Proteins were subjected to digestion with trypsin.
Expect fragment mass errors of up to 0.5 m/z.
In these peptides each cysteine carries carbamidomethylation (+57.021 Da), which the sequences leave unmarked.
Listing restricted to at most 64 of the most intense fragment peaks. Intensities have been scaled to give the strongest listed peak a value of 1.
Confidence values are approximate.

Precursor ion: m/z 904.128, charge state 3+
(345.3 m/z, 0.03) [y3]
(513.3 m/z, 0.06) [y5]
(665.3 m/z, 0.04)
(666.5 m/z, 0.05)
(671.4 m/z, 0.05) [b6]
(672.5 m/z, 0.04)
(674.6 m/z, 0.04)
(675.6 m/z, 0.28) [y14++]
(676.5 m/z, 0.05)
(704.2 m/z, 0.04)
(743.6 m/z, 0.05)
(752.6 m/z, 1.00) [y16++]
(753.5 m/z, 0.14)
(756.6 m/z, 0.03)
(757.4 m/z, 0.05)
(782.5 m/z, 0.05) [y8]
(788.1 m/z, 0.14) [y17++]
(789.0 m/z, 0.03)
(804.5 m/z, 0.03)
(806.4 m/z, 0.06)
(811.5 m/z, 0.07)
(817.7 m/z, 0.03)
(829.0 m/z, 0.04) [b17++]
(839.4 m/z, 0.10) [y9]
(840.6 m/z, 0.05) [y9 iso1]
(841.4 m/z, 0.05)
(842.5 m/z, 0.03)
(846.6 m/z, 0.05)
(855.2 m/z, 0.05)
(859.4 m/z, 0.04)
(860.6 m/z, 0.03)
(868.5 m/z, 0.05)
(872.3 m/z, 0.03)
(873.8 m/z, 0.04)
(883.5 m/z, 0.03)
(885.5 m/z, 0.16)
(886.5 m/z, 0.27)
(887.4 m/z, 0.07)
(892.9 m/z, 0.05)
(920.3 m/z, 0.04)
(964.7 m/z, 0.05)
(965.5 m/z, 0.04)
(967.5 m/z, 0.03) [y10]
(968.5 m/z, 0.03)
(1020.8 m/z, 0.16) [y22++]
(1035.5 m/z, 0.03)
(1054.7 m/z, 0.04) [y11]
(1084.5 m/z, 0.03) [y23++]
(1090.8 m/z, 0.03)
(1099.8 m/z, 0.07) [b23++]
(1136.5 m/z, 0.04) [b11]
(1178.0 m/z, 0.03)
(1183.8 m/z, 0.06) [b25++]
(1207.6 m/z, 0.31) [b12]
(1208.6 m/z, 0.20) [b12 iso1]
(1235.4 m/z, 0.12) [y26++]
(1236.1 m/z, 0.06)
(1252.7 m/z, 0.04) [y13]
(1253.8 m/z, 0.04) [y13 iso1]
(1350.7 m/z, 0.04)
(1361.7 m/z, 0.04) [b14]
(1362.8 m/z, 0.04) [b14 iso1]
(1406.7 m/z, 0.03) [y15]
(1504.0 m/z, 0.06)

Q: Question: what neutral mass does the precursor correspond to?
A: 2709.362 Da = 3 × (m/z − 1.00728).

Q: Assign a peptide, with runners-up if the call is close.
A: LQDGEKPPVGDAPGPPTSQGPTAPAPTK 0.99